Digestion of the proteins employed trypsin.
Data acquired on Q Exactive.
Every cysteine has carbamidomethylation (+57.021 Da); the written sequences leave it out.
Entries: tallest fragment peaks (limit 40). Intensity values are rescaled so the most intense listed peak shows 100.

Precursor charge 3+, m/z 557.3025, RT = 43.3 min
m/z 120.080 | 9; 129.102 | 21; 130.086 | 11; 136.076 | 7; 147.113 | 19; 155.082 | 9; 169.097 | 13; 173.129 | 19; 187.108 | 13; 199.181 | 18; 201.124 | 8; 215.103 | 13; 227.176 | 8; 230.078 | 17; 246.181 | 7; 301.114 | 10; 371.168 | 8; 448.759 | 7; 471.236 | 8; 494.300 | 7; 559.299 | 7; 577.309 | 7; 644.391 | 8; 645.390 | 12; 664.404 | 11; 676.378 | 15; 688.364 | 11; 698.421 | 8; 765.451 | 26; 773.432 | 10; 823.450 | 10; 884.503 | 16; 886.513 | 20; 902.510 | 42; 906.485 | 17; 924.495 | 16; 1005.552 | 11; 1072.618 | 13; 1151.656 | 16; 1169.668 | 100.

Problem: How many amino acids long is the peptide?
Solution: 16 residues.

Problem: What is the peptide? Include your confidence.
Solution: VDNATPGIHTAVFTVK
Confidence in the match: 99%
Alternatives: none

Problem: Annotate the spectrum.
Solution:
immonium F 120.080
y1-H2O 129.102
y1-NH3 130.086
y1 147.113
PG internal 155.082
TV-CO internal 173.129
a2 187.108
TV internal 201.124
b2 215.103
DN internal 230.078
y2 246.181
DNA internal 301.114
y4 494.300
PGIHTA internal 577.309
y6 664.404
y7 765.451
y8-H2O 884.503
y8 902.510
y10 1072.618
y11-H2O 1151.656
y11 1169.668

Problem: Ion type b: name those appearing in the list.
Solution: b2.

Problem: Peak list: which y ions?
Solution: y1, y2, y4, y6, y7, y8, y10 and y11.

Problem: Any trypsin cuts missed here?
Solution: None were missed.

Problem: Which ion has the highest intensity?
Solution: The peak at m/z 1169.668 is the ion y11, which here means the last 11 residues (PGIHTAVFTVK), charge 1+.